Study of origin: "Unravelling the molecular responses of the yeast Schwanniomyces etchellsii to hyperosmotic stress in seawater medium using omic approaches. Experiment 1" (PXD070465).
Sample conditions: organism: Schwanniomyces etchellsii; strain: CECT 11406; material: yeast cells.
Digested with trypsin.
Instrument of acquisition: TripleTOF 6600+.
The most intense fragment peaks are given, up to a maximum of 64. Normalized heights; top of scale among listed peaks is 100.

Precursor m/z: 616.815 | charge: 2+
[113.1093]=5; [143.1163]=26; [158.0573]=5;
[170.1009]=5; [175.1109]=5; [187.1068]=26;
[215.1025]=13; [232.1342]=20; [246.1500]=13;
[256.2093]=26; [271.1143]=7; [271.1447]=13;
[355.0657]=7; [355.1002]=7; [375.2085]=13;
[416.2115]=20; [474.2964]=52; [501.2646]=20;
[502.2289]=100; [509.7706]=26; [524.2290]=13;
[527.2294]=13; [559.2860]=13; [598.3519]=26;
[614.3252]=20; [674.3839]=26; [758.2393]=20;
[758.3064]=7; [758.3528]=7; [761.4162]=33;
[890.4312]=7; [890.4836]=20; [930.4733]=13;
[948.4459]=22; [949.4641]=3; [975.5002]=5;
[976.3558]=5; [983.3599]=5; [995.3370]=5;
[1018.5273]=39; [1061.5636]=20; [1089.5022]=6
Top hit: DVQESGSNKLR
Confidence: highly likely
Mods: none
Chemical formula: C49H85N17O20
Theoretical neutral mass: 1231.6157 Da
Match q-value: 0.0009
Observed mass: 1231.615 Da
Fragment matches:
187.1068,a2
215.1025,b2
509.7706,y9²⁺
674.3839,y6
761.4162,y7
890.4836,y8
1018.5273,y9